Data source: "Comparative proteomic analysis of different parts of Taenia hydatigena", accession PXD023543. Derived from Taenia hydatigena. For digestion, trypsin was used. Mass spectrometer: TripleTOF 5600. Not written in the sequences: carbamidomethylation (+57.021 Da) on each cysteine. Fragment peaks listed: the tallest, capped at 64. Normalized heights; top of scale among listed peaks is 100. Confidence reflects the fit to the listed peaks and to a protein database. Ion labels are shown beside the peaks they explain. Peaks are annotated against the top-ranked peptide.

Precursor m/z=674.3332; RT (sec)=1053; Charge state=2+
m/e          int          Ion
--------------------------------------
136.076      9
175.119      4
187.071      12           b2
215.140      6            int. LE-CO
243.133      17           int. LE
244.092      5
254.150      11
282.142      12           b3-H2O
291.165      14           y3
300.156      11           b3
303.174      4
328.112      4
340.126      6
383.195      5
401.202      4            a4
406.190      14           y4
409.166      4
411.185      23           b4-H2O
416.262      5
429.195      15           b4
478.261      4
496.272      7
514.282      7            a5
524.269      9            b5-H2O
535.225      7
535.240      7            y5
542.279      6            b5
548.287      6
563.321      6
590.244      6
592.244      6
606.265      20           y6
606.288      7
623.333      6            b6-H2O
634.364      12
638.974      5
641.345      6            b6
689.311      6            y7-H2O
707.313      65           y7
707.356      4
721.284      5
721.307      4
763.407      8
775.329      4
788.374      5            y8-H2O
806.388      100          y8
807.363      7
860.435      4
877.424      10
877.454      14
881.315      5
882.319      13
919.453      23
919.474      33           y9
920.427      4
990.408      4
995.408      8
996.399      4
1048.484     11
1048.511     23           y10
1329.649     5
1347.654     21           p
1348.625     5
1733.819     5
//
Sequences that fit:
#1 EGLEIVTAEDGSK 99%
Monoisotopic mass: 1346.6565 Da | Share of listed intensity explained: 62% | Bond coverage: 9 of 12 | Neutral mass: 1346.652 Da